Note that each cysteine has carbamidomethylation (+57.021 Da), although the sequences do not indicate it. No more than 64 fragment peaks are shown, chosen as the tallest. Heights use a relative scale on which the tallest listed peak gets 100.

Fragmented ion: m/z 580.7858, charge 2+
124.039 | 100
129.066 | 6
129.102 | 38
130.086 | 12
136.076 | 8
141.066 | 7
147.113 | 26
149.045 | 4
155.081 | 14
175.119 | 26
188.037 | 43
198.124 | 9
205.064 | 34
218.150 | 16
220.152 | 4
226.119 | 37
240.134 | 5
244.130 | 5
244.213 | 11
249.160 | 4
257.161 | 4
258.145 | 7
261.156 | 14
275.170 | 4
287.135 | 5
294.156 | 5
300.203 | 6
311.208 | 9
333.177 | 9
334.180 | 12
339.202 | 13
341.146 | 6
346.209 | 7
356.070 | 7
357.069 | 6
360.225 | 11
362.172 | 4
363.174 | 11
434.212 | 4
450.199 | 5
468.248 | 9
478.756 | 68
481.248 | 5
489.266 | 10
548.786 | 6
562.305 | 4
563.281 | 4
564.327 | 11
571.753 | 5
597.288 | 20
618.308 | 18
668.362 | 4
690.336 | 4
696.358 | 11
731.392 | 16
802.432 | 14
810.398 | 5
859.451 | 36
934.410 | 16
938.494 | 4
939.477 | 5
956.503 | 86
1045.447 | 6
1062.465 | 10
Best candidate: GM(ox)PGAIEEVNK
Estimated probability: 99%
Mods: oxidation on M2 | Chemical formula: C48H81N13O18S | Precursor mass error: +2.3 ppm | Intensity explained: 52% | Bonds covered: 9 of 10 | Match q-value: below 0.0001 | Neutral mass: 1159.557 Da
Ions assigned: {"y1+ +K": 147.113, "y2+ +N": 261.156, "y3+ +V": 360.225, "y4+ +E": 489.266, "y5+ +E": 618.308, "y6+ +I": 731.392, "y7+ +A": 802.432, "y8+ +G": 859.451, "y9+ +P": 956.503, "y9++": 478.756, "b2+ +GM(ox)": 205.064, "y1-H2O+": 129.102, "y1-NH3+": 130.086, "y2-NH3+": 244.130, "y9-H2O+": 938.494, "y9-NH3+": 939.477, "b2-CH4SO+": 141.066, "parent-CH4SO++": 548.786, "internal PGA": 226.119, "internal PGAI": 339.202, "internal PGAIE": 468.248, "internal PGAIEE": 597.288}

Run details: The sample is from Entamoeba histolytica HM-1:IMSS. Sample conditions: strain: HM-1:IMSS; material: trophozoites; genotype: HA-EhRacM overexpression; treatment: DSP crosslinking; medium: BIS medium; extract: anti-HA co-immunoprecipitation eluate. Protease used: trypsin. Instrument used: Orbitrap Fusion Lumos.